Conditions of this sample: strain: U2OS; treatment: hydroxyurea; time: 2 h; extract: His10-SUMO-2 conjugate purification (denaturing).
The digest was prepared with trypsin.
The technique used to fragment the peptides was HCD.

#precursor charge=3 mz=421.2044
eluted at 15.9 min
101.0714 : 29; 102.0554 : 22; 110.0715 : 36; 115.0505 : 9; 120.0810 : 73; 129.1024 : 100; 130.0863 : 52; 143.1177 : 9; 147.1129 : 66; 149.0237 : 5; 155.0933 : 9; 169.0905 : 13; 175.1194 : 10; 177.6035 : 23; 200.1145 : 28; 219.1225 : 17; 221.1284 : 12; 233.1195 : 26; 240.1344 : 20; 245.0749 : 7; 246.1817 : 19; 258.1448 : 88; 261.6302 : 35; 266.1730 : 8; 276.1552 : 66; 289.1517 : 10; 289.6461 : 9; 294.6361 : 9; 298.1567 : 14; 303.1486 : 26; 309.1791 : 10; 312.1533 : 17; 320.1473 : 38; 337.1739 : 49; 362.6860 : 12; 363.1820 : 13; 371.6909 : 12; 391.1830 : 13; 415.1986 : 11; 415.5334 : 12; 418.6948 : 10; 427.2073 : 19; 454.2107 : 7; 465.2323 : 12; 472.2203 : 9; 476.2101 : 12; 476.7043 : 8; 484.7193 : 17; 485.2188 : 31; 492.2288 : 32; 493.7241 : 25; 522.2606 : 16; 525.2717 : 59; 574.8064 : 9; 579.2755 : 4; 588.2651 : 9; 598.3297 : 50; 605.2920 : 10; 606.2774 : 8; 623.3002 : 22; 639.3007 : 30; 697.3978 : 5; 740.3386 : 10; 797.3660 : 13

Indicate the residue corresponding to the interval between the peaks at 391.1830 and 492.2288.
The gap comes to 101.0458. The residue that fits is threonine (T), residue mass 101.0477.

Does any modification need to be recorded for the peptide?
Reportable modification: yes; carbamylation on the N-terminus.

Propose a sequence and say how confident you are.
* (carb)-RHQGTFTDEK - firm

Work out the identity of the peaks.
101.0714 (immonium Q); 102.0554 (immonium E); 110.0715 (immonium H); 120.0810 (immonium F); 129.1024 (y1-H2O); 130.0863 (y1-NH3); 147.1129 (y1); 169.0905 (b2(2+)); 200.1145 (b1); 233.1195 (b3(2+)); 245.0749 (DE internal); 258.1448 (y2-H2O); 261.6302 (b4(2+)); 276.1552 (y2); 303.1486 (b5-H2O(2+)); 309.1791 (a2); 312.1533 (b5(2+)); 337.1739 (b2); 391.1830 (y3); 415.1986 (precursor-H2O(3+)); 415.5334 (precursor-H2O(3+) iso1); 427.2073 (b7-H2O(2+)); 454.2107 (y8-H2O(2+)); 465.2323 (b3); 484.7193 (b8-H2O(2+)); 485.2188 (b8-NH3(2+)); 492.2288 (y4); 493.7241 (b8(2+)); 605.2920 (b5-H2O); 606.2774 (b5-NH3); 623.3002 (b5); 639.3007 (y5); 740.3386 (y6); 797.3660 (y7)

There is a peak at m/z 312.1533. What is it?
m/z 312.1533 is b5(2+): the first 5 residues (RHQGT), charge 2+.